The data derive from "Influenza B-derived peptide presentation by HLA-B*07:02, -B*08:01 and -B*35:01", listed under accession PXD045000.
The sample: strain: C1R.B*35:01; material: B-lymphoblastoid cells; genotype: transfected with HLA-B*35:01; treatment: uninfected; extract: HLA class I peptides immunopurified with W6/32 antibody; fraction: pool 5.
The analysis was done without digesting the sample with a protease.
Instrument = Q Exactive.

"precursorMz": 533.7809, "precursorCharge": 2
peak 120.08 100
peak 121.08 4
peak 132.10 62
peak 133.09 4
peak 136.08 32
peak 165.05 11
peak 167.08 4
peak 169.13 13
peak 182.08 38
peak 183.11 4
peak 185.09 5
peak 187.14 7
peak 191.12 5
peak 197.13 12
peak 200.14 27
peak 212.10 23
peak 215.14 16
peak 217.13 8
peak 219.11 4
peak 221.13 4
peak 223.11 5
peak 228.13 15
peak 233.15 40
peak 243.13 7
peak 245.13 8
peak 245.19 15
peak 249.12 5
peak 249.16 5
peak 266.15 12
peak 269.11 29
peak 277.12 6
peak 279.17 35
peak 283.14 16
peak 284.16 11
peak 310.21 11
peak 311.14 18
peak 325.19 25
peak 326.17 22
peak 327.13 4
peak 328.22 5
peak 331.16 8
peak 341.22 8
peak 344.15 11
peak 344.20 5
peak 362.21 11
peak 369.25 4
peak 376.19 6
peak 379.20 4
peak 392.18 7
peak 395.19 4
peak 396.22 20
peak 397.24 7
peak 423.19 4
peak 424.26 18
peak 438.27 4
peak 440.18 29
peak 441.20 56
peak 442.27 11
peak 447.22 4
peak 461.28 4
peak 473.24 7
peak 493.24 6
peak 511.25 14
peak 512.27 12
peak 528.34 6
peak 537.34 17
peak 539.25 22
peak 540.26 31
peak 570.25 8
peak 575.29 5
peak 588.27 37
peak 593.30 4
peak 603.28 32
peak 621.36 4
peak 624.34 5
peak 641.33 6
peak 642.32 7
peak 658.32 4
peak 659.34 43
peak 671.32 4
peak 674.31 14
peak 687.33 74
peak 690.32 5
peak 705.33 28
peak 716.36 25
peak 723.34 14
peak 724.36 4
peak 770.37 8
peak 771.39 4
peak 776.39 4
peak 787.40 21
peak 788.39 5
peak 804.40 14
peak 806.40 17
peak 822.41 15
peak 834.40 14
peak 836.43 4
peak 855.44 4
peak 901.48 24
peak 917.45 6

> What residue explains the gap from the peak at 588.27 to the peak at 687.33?
Peak-to-peak difference 99.06; matches valine (V), residue mass 99.07.

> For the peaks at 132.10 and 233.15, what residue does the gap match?
Difference 101.05, in line with threonine (T) (residue mass 101.05).

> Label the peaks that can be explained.
  132.10 y1
  233.15 y2
  245.13 b2
  344.20 b3
  473.24 b4
  588.27 b5
  687.33 b6
  834.40 b7
  215.14 y2-H2O
  362.21 y3-H2O
  461.28 y4-H2O
  570.25 b5-H2O
  917.45 b8-H2O
  217.13 a2
  659.34 a6
  806.40 a7
  326.17 internal-PVE
  344.15 internal-VED
  441.20 internal-PVED
  540.26 internal-PVEDV

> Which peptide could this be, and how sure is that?
FPVEDVFTL (confidence 99%)
Probable co-eluting peptide: IYDPNLAFL, charge 2, m/z 533.29; its peaks: y2 279.17, b3 392.18, b5 603.28, b6 716.36, b7 787.40